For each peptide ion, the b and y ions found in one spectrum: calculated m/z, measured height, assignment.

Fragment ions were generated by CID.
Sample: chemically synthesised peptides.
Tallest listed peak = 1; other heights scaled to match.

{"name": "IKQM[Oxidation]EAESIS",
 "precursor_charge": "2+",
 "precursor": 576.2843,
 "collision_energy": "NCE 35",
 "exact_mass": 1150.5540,
 "mz_values": [219.134,242.186,306.166,370.245,423.705,435.209,467.221,506.246,517.280,519.742,523.763,646.323,717.360,782.324,846.403,910.382,933.435,1038.477,1046.519],
 "intensity_values": [0.040,0.050,0.030,0.010,0.030,0.050,0.210,0.280,0.060,0.020,1.000,0.060,0.090,0.020,0.280,0.120,0.220,0.020,0.010],
 "ann": ["y_2","b_2","y_3","b_3","b_7++","y_4","b_8++","y_5","b_4","y_9++","b_9++","b_5","b_6","y_7","b_7","y_8","b_8","y_9","b_9"]}

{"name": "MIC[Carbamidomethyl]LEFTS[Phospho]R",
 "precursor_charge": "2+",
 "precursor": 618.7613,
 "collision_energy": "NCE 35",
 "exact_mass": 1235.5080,
 "mz_values": [175.119,245.132,295.620,342.117,360.142,405.162,416.684,443.165,496.699,518.247,553.241,590.233,647.289,719.276,794.358,832.360,895.405,992.391,1062.404,1105.475],
 "intensity_values": [0.020,0.210,0.020,0.040,0.080,0.210,0.030,0.080,0.370,0.140,0.080,1.000,0.110,0.140,0.060,0.220,0.060,0.240,0.040,0.020],
 "ann": ["y_1","b_2","y_4++","y_2","y_5++","b_3","y_6++","y_3","y_7++","b_4","y_8++","y_4","b_5","y_5","b_6","y_6","b_7","y_7","b_8","y_8"]}

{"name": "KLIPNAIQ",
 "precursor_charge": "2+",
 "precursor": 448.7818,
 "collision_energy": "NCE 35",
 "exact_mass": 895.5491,
 "mz_values": [147.076,242.186,260.160,319.205,331.198,355.270,375.747,542.293,566.366,637.403,655.377,750.487,768.461],
 "intensity_values": [0.160,0.030,0.060,0.010,0.020,0.910,0.030,1.000,0.010,0.070,0.050,0.560,0.020],
 "ann": ["y_1","b_2","y_2","b_6++","y_3","b_3","b_7++","y_5","b_5","b_6","y_6","b_7","y_7"]}

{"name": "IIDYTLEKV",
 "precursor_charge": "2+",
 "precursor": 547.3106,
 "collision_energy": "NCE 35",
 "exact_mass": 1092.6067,
 "mz_values": [227.175,246.181,342.202,375.224,488.308,490.769,505.266,589.356,606.313,719.397,752.419,848.440,867.446,976.535,980.530],
 "intensity_values": [0.210,0.050,0.090,0.040,0.210,0.010,0.040,0.080,0.050,0.050,0.140,0.220,1.000,0.110,0.060],
 "ann": ["b_2","y_2","b_3","y_3","y_4","y_8++","b_4","y_5","b_5","b_6","y_6","b_7","y_7","b_8","y_8"]}

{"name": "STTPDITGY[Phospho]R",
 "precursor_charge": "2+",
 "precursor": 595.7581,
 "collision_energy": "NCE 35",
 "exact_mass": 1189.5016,
 "mz_values": [175.119,189.087,290.135,345.155,387.187,402.668,418.149,451.194,475.170,502.214,552.242,576.218,615.298,689.302,716.346,773.368,804.329,901.382,1002.429,1016.397],
 "intensity_values": [0.020,0.030,0.050,0.030,0.020,0.020,0.050,0.890,0.170,0.700,0.100,0.410,0.100,0.090,0.050,0.020,0.030,1.000,0.130,0.050],
 "ann": ["y_1","b_2","b_3","y_5++","b_4","y_6++","y_2","y_7++","y_3","b_5","y_9++","y_4","b_6","y_5","b_7","b_8","y_6","y_7","y_8","b_9"]}

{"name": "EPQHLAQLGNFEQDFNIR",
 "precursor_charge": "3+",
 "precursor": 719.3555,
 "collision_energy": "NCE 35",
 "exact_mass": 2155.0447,
 "mz_values": [246.614,275.161,288.203,338.674,355.161,396.704,402.246,402.704,459.246,461.225,487.756,492.220,534.759,544.778,549.314,591.781,605.304,618.312,620.291,664.341,676.341,682.833,740.863,746.863,776.381,792.400,804.400,832.923,877.910,901.453,917.484,921.442,934.932,965.482,974.505,991.474,1014.008,1068.511,1088.548,1182.554,1235.617,1239.575],
 "intensity_values": [0.017,0.017,0.083,0.017,0.033,0.117,0.200,0.100,0.133,0.050,0.083,0.017,0.300,0.133,0.350,0.233,0.117,0.383,0.233,0.617,0.467,0.450,0.117,0.183,0.100,0.900,0.333,0.100,0.133,0.067,0.200,1.000,0.133,0.067,0.167,0.283,0.133,0.267,0.100,0.167,0.033,0.167],
 "ann": ["b_4++","y_4++","y_2","b_6++","b_3","y_6++","y_3","b_7++","b_8++","y_7++","b_9++","b_4","y_8++","b_10++","y_4","y_9++","b_5","b_11++","y_10++","y_5","b_6","b_12++","y_12++","b_13++","y_13++","y_6","b_7","y_14++","b_15++","y_15++","b_8","y_7","b_16++","y_16++","b_9","b_17++","y_17++","y_8","b_10","y_9","b_11","y_10"]}